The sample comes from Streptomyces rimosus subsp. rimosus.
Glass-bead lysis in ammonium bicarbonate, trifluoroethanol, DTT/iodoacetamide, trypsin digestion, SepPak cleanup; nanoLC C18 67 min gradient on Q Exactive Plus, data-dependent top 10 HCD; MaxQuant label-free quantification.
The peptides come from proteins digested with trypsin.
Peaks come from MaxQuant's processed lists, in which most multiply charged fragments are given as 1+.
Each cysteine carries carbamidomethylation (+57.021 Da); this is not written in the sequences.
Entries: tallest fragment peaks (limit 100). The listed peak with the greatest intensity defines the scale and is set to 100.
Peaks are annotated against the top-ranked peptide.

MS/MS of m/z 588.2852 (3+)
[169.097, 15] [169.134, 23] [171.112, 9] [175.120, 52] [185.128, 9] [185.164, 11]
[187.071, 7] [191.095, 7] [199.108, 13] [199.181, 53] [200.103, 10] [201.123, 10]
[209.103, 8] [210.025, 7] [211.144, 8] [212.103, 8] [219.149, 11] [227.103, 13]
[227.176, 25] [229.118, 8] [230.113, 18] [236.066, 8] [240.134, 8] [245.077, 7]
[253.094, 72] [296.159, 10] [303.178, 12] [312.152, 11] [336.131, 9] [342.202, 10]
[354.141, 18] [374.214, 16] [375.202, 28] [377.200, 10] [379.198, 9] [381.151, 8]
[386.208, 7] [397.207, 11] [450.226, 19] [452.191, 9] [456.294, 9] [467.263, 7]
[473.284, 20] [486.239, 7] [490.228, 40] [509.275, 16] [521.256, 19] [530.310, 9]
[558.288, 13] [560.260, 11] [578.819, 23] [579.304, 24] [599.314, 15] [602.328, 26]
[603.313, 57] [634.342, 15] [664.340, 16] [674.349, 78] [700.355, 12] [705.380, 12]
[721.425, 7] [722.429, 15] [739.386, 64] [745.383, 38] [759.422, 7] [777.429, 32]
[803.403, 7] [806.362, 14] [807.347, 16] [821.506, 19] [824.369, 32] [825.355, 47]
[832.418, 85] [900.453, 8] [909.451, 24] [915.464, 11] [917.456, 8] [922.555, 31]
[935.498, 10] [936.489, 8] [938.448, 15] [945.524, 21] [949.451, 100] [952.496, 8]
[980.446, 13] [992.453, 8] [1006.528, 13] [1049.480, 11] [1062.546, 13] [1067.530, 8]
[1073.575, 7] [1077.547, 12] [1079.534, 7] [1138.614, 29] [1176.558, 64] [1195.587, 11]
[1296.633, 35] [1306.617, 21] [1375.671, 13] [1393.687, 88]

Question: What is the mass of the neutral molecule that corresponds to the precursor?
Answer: 1761.834 Da, i.e. (m/z − 1.00728) × 3.

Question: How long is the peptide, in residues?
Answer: A total of 18 residues.

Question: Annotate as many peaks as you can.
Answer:
175.120  y1+
375.202  y3+
490.228  y4+
603.313  y5+
674.349  y6+
745.383  y7+
832.418  y8+
992.453  y9+
1049.480  y10+
200.103  b2+
296.159  b3-NH3+
397.207  b4-NH3+
467.263  b5-H2O+
212.103  internal AGT-H2O
230.113  internal AGT

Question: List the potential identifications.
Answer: {"QAITAAGTGCSAALDAER": 0.99}

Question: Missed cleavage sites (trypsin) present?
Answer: Count: 0.

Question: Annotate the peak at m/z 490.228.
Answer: At m/z 490.228 the ion is y4+, which denotes the last 4 residues (DAER), charge 1+.